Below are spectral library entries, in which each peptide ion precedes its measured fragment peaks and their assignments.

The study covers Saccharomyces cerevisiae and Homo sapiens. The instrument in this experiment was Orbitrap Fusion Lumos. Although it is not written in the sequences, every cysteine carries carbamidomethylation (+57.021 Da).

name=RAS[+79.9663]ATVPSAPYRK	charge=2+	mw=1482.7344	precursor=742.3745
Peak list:
136.062 5,
152.057 11,
228.146 2 (b2),
297.168 3 (b3-H3PO4),
299.062 3,
312.050 1,
359.029 1,
363.203 2,
368.205 1 (b4-H3PO4),
423.188 1,
506.225 4,
563.332 1 (y4),
577.263 1,
620.336 2 (b12-H3PO4++),
622.271 1,
629.340 13,
648.287 3 (b6-H2O),
666.298 2 (b6),
669.323 2 (b12++),
678.328 5,
684.381 8,
684.878 9,
693.387 100 (p-H3PO4++),
702.392 9,
733.370 7 (p-H2O++),
818.452 7 (y7),
917.520 1 (y8),
1018.569 1 (y9),
1089.606 3 (y10),
1158.629 1 (y11-H3PO4)
END
Assignment confidence: 99%

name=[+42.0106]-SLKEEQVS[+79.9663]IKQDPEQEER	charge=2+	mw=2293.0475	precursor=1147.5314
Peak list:
175.118 4 (y1),
242.185 1 (int. LK),
304.161 3 (y2),
400.266 3,
433.203 1 (y3),
482.259 3 (b4-H2O),
499.333 3,
500.270 4 (b4),
561.262 3 (y4),
614.313 1,
629.313 4 (b5),
646.337 1,
685.397 1,
757.370 2 (b6),
769.346 2 (y12++),
770.338 1,
787.355 47 (y6),
828.443 1 (a7),
838.426 1 (b7-H2O),
848.908 1 (y14-H3PO4++),
856.439 3 (b7),
902.383 6 (y7),
913.431 2 (y15-H3PO4++),
925.462 3 (b8-H3PO4),
977.476 2 (y16-H3PO4++),
1013.417 1 (y8-NH3),
1030.442 5 (y8),
1034.021 1 (y17-H3PO4++),
1038.544 4 (b9-H3PO4),
1081.028 1,
1089.535 7,
1090.034 15,
1098.540 100 (p-H3PO4++),
1107.543 3,
1138.522 1 (p-H2O++),
1139.022 3 (p-NH3++),
1158.536 9 (y9),
1166.638 3 (b10-H3PO4),
1271.620 4 (y10),
1276.684 1,
1294.698 2 (b11-H3PO4),
1340.640 9 (y11-H3PO4),
1391.712 1,
1392.702 2,
1409.724 17 (b12-H3PO4),
1427.733 2,
1438.618 3 (y11),
1439.704 6 (y12-H3PO4),
1507.699 7 (b12),
1550.745 1,
1567.767 3 (y13-H3PO4),
1635.816 1 (b14-H3PO4),
1696.811 3 (y14-H3PO4),
1825.851 3 (y15-H3PO4),
1892.916 1 (b16-H3PO4)
END
Assignment confidence: 99%